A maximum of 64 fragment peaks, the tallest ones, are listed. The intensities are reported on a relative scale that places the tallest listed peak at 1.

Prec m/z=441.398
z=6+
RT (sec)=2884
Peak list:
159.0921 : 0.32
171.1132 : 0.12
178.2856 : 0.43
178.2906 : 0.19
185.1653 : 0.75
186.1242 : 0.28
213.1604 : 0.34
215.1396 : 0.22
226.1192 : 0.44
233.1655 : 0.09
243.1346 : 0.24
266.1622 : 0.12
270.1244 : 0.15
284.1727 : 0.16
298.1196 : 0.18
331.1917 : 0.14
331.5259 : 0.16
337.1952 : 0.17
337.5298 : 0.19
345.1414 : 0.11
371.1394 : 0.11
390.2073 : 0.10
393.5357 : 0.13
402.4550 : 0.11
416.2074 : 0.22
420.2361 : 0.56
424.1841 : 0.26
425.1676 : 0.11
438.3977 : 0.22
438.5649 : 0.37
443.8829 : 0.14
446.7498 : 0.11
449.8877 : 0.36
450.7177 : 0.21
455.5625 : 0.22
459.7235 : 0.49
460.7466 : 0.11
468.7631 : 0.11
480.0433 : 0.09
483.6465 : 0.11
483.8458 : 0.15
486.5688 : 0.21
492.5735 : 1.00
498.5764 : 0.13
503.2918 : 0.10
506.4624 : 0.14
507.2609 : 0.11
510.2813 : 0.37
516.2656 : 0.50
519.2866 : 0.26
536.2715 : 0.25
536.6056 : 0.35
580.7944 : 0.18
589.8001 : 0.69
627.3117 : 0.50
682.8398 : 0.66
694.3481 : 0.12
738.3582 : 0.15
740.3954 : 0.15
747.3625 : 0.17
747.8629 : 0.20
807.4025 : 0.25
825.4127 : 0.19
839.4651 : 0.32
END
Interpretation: VLGKPQTDPTLEWFLSHC[Carbamidomethyl]HIHK
How sure: near certain, 99%
PTMs: carbamidomethylation on C18
Formula: C121H183N33O32S
Theoretical neutral mass: 2642.3428 Da
Backbone bonds with an ion: 12 of 21
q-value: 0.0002
Protein match: cAMP-activated global transcriptional regulator CRP (crp, P0ACK0)
Protein positions: 2-23
Species: Escherichia coli
Neutral mass: 2642.344 Da
Order taken from the database: V1-L2, G3-D8, C18-I20, H21-K22
Fragment ions: imm. W 159.09, int LG 171.11, a2 185.17, int GK 186.12, b2 213.16, int TL 215.14, int PQ 226.12, int LE 243.13, y2-H2O 266.16, y2 284.17, int QTD 345.14, y9(3+) 393.54, y6(2+) 416.21, b8(2+) 420.24, p-H2O(6+) 438.40, p-NH3(6+) 438.56, y7-H2O(2+) 450.72, y10(3+) 455.56, y7(2+) 459.72, b9(2+) 468.76, y11(3+) 498.58, y8-H2O(2+) 507.26, b10-H2O(2+) 510.28, y8(2+) 516.27, b10(2+) 519.29, y12(3+) 536.27, y12(3+)+i 536.61, y9-H2O(2+) 580.79, y9(2+) 589.80, int PTLEW 627.31, y10(2+) 682.84, y5 694.35, y11-H2O(2+) 738.36, y11(2+) 747.36, y11(2+)+i 747.86, b8 839.47

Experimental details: Sample species: Escherichia coli. Protein cleavage by trypsin. Precursors were fragmented using HCD; instrument: Orbitrap Fusion Lumos.